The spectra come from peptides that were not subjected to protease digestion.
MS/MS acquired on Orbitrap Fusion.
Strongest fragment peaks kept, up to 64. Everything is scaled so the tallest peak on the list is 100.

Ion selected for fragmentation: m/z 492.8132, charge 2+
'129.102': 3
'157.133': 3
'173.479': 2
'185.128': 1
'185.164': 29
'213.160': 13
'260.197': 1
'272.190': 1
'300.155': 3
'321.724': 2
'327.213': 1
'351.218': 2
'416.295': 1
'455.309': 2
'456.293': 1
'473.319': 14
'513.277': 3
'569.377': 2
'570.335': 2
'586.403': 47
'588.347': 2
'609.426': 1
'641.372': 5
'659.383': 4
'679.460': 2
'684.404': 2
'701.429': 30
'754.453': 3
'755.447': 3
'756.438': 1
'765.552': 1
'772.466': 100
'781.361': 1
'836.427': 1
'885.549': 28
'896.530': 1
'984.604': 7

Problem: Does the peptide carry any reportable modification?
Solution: None to report.

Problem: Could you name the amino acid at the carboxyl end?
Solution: That is leucine or isoleucine (L/I).

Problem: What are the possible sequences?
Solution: VLADLGRKI
Match probability: 99%

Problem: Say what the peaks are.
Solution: 157.133 -> internal LA-CO | 185.128 -> internal LA | 185.164 -> a2+ | 213.160 -> b2+ | 260.197 -> y2+ | 300.155 -> internal LAD | 327.213 -> internal LGR | 351.218 -> y6++ | 416.295 -> y3+ | 455.309 -> y4-H2O+ | 456.293 -> y4-NH3+ | 473.319 -> y4+ | 569.377 -> y5-NH3+ | 586.403 -> y5+ | 684.404 -> y6-NH3+ | 701.429 -> y6+ | 754.453 -> y7-H2O+ | 772.466 -> y7+ | 885.549 -> y8+